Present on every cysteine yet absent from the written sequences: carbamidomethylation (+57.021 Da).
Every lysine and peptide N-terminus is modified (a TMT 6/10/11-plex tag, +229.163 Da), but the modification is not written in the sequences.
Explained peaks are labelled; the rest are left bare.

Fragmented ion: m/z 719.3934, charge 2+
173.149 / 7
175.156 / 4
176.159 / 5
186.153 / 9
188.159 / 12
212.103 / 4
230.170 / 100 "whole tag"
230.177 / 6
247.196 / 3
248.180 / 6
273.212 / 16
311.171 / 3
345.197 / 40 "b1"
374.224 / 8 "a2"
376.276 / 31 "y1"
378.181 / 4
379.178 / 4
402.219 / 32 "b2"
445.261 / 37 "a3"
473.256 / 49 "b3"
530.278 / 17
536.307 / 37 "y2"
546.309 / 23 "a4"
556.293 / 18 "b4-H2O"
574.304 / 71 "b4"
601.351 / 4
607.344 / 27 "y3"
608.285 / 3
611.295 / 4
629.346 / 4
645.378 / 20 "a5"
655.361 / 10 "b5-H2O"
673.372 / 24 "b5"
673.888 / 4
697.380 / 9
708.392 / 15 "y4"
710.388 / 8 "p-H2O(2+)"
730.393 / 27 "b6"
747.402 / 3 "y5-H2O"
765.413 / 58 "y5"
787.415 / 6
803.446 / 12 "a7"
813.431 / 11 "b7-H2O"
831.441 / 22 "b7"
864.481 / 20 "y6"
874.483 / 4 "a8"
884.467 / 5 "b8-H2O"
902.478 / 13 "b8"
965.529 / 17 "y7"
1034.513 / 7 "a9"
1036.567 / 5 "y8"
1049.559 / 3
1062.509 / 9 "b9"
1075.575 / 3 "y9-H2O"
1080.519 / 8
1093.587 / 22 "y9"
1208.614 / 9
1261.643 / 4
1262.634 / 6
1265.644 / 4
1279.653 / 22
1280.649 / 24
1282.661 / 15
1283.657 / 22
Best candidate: DGATVGTACK, confident, 99%
Mods: only the fixed ones
Molecular formula: C54[13C]8H106N14[15N]2O20S
Mass error: +1.6 ppm
Share of listed intensity explained: 76%
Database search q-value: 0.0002
Observed mass: 1436.772 Da

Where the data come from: Source organism: Rattus norvegicus. Sample details: material: whole brain. Enzyme used for proteolysis: trypsin. The instrument was Orbitrap Fusion, and the fragmentation method was HCD.